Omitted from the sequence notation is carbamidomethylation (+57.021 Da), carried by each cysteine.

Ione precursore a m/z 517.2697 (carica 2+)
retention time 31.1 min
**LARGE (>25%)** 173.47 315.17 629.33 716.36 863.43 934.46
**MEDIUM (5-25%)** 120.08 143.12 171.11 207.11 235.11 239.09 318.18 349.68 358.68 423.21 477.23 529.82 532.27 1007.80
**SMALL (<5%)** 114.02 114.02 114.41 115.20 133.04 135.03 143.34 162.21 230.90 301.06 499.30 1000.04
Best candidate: VAFSPEEVR, 0.99
Mass error: +0.8 ppm; Matched intensity: 80%; Species: Schizosaccharomyces japonicus; Order taken from the database: E6-R9
Peak identities: 532.27 -> y4; 629.33 -> y5; 315.17 -> y5(2+); 716.36 -> y6; 358.68 -> y6(2+); 863.43 -> y7; 934.46 -> y8; 171.11 -> b2; 318.18 -> b3; 349.68 -> y6-H2O(2+); 423.21 -> y7-H2O(2+); 143.12 -> a2; 207.11 -> internal-FS-CO; 235.11 -> internal-FS; 120.08 -> Imm-F

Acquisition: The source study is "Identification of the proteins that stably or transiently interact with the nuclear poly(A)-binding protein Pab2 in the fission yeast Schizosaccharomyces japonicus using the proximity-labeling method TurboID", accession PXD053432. Taxonomy: Schizosaccharomyces japonicus. Sample conditions: material: vegetative cells; genotype: parental strain (untagged); treatment: no bait (parental control); extract: streptavidin enrichment of biotinylated proteins. Proteins were cut into peptides with trypsin. Setup: Orbitrap Fusion, HCD.